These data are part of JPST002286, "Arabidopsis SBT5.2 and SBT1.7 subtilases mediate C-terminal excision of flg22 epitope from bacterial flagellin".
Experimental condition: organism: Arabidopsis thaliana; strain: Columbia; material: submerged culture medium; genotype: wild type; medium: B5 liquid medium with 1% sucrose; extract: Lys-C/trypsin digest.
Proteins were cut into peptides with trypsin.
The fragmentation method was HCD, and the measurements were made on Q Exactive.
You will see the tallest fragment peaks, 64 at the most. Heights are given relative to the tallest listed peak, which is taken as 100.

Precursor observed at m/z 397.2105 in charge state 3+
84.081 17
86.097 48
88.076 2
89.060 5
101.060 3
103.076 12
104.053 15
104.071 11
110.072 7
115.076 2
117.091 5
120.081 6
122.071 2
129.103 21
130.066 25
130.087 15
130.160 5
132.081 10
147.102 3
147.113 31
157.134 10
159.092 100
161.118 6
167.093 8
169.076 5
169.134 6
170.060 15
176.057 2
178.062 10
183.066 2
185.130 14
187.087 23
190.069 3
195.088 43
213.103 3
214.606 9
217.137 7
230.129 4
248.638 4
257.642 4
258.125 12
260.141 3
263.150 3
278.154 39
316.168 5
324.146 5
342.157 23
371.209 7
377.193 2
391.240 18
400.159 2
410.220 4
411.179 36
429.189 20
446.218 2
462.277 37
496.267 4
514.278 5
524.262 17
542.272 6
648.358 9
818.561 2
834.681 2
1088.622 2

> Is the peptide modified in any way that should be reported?
No modification to report.

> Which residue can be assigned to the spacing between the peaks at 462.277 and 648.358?
Difference 186.081, in line with tryptophan (W) (residue mass 186.079).

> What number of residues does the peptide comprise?
Number of residues: 10.

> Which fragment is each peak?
[(147.113, "y1 +K"), (278.154, "y2 +M"), (391.240, "y3 +L"), (462.277, "y4 +A"), (648.358, "y5 +W"), (195.088, "b2 +GH"), (342.157, "b3 +F"), (429.189, "b4 +S"), (542.272, "b5 +I"), (129.103, "y1-H2O"), (130.087, "y1-NH3"), (260.141, "y2-H2O"), (316.168, "y5-NH3²⁺"), (324.146, "b3-H2O"), (411.179, "b4-H2O"), (524.262, "b5-H2O"), (167.093, "a2"), (514.278, "a5"), (157.134, "int AL-CO"), (185.130, "int AL"), (230.129, "int WA-CO"), (258.125, "int WA"), (371.209, "int IWA"), (84.081, "Imm-K-NH3"), (86.097, "Imm-L/I"), (104.053, "Imm-M"), (110.072, "Imm-H"), (120.081, "Imm-F"), (159.092, "Imm-W")]

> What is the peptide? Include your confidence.
GHFSIWALMK
Conf.: firm
Alternatives: none close

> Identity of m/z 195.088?
The signal at m/z 195.088 corresponds to b2, namely the first 2 residues (GH), charge 1+.

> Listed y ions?
y1, y2, y3, y4 and y5.

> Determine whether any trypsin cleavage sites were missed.
Missed sites: 0.